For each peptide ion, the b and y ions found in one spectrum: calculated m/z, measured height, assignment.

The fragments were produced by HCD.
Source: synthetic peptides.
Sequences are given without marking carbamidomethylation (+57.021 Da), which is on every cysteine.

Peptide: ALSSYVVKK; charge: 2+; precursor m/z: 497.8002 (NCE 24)
147.113 80 <y1>
185.128 370 <b2>
272.160 70 <b3>
275.208 80 <y2>
374.276 50 <y3>
405.740 350 <y7++>
462.282 170 <y8++>
473.345 60 <y4>
522.256 10 <b5>
621.324 40 <b6>
636.408 90 <y5>
720.393 30 <b7>
723.440 170 <y6>
810.472 999 <y7>
848.488 10 <b8>
923.556 10 <y8>

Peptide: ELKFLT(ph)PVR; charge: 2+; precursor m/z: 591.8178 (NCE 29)
175.119 250 <y1>
243.134 80 <b2>
371.240 999 <y3>
470.754 669 <y7++>
518.297 230 <b4>
527.296 190 <y8++>
552.254 110 <y4>
631.381 150 <b5>
665.338 290 <y5>
812.395 709 <b6>
940.502 260 <y7>

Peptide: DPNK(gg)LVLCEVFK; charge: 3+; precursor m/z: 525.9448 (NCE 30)
147.113 80 <y1>
213.087 60 <b2>
285.138 70 <b4++>
294.181 180 <y2>
327.130 30 <b3>
341.680 110 <b5++>
391.214 40 <b6++>
393.250 110 <y3>
398.207 130 <y6++>
447.741 20 <y7++>
504.283 30 <y8++>
522.292 150 <y4>
569.268 130 <b4>
625.352 60 <y9++>
682.323 999 <y5>
730.900 20 <y11++>
781.420 210 <b6>
795.407 949 <y6>
894.475 310 <y7>
1007.559 70 <y8>

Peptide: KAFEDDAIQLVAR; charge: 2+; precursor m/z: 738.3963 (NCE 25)
175.119 396 <y1>
200.139 679 <b2>
246.156 566 <y2>
345.224 358 <y3>
347.208 377 <b3>
458.309 302 <y4>
476.250 396 <b4>
586.367 735 <y5>
591.277 735 <b5>
638.830 226 <y11++>
674.349 151 <y12++>
699.451 509 <y6>
706.304 735 <b6>
770.488 999 <y7>
777.341 245 <b7>
885.515 735 <y8>
890.425 396 <b8>
1000.542 981 <y9>
1018.484 132 <b9>
1129.585 679 <y10>
1131.568 207 <b10>
1230.636 170 <b11>
1276.653 886 <y11>
1301.674 75 <b12>
1347.690 735 <y12>

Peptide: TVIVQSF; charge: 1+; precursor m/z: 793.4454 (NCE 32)
166.086 200 <y1>
201.123 999 <b2>
253.118 60 <y2>
314.207 939 <b3>
381.177 120 <y3>
413.276 210 <b4>
480.245 40 <y4>
628.366 30 <b6>

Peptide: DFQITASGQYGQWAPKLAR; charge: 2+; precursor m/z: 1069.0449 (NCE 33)
175.119 160 <y1>
246.156 170 <y2>
263.103 370 <b2>
359.240 130 <y3>
391.161 999 <b3>
487.335 40 <y4>
504.245 210 <b4>
584.388 969 <y5>
595.327 10 <y10++>
605.293 150 <b5>
655.425 370 <y6>
676.330 60 <b6>
687.867 60 <y12++>
731.383 90 <y13++>
763.362 50 <b7>
766.902 70 <y14++>
817.426 100 <y15++>
820.384 10 <b8>
841.504 290 <y7>
873.968 100 <y16++>
937.997 60 <y17++>
948.442 20 <b9>
969.563 110 <y8>
1026.584 490 <y9>
1111.505 20 <b10>
1189.648 400 <y10>
1317.706 110 <y11>
1374.728 380 <y12>
1461.760 480 <y13>
1532.797 300 <y14>
1633.844 320 <y15>
1746.929 50 <y16>

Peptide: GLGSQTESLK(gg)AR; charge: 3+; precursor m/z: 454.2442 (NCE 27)
171.113 500 <b2>
175.119 130 <y1>
228.134 80 <b3>
244.651 50 <y3++>
246.156 340 <y2>
301.193 40 <y4++>
315.166 170 <b4>
344.709 80 <y5++>
459.754 40 <y7++>
488.294 609 <y3>
523.783 60 <y8++>
544.273 40 <b6>
558.288 100 <b10++>
567.299 180 <y9++>
595.810 609 <y10++>
601.378 270 <y4>
652.352 100 <y11++>
688.410 999 <y5>
817.453 539 <y6>
918.500 789 <y7>